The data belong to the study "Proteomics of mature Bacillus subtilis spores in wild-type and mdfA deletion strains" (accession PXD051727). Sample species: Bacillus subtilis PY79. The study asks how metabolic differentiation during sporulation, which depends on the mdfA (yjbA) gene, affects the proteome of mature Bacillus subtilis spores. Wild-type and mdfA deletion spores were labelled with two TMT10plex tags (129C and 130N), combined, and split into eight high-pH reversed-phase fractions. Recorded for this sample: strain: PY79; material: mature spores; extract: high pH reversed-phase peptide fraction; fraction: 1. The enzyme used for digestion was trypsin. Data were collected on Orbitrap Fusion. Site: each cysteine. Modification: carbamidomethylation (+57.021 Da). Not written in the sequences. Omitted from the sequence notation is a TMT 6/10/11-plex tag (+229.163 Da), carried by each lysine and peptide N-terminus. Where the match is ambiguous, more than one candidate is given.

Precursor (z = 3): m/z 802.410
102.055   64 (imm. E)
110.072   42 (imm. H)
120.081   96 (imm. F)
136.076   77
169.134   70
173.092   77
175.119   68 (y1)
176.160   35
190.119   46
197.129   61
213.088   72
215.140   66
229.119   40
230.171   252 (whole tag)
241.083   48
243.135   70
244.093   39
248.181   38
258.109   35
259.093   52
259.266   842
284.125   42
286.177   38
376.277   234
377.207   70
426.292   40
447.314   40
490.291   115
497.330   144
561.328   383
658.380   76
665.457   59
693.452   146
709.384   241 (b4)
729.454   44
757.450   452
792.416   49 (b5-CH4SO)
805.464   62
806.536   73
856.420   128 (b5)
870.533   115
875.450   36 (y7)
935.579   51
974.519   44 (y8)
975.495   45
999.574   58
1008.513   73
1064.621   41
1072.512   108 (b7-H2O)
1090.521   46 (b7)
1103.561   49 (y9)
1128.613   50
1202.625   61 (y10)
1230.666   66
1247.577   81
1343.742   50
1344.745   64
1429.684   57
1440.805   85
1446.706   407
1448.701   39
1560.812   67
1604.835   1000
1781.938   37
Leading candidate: VQHDM(ox)FSIVEVTEEVIER, probability 0.90
Elemental formula: C102[13C]4H170N25[15N]O35S | Backbone bonds with an ion: 8 of 17 | From protein: Sensor histidine kinase CssS (cssS, O32193) | Residues: 311-328 | Taxon: Bacillus subtilis | Residues whose order the peaks leave open: V1-D4, F6-S7, T12-E17